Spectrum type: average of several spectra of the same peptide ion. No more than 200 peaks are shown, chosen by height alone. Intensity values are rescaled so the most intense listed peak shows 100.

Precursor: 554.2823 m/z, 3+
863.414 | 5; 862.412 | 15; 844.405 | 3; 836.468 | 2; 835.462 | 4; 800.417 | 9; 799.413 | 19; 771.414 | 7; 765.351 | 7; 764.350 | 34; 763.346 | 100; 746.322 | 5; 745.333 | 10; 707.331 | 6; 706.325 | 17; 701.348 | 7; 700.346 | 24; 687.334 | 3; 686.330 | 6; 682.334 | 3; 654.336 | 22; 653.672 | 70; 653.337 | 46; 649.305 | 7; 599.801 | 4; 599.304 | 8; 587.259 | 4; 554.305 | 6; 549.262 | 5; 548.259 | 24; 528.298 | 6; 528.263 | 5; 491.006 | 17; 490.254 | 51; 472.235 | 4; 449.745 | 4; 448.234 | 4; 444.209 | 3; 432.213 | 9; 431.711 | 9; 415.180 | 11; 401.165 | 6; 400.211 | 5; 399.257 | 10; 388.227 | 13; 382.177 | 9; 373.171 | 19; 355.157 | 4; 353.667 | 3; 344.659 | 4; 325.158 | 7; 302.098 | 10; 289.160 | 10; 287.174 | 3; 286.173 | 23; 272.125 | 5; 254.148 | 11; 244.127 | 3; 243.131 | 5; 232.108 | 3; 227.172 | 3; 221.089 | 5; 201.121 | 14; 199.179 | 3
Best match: TAIIEGDVVGGTC(+57.02)VNR
Estimated confidence: secure
Modifications: carbamidomethylation on C13
Elemental formula: C68H117N21O25S
Calculated monoisotopic mass: 1659.8250 Da
Fragment annotation:
289.160 → y_2 +NR
388.227 → y_3 +V
548.259 → y_4 +C(+57.02)
649.305 → y_5 +T
325.158 → y_5++
706.325 → y_6 +G
353.667 → y_6++
763.346 → y_7 +G
382.177 → y_7++
862.412 → y_8 +V
431.711 → y_8++
286.173 → b_3 +TAI
399.257 → b_4 +I
528.298 → b_5 +E
700.346 → b_7 +GD
799.413 → b_8 +V
344.659 → y_6-H2O++
745.333 → y_7-H2O
746.322 → y_7-NH3
373.171 → y_7-H2O++
844.405 → y_8-H2O
472.235 → y_9-H2O++
682.334 → b_7-H2O
771.414 → a_8
199.179 → int(II-CO)
227.172 → int(II)
243.131 → int(IE)
272.125 → int(GDV)
302.098 → int(EGD)
401.165 → int(EGDV)
415.180 → int(IEGD)
287.174 → b_3 isotope
432.213 → y_8++ isotope
549.262 → y_4 isotope
701.348 → b_7 isotope
707.331 → y_6 isotope
764.350 → y_7 isotope
765.351 → y_7 2nd isotope
800.417 → b_8 isotope
863.414 → y_8 isotope

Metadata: The sample derives from Zea mays. MS2 fragmentation method: CID.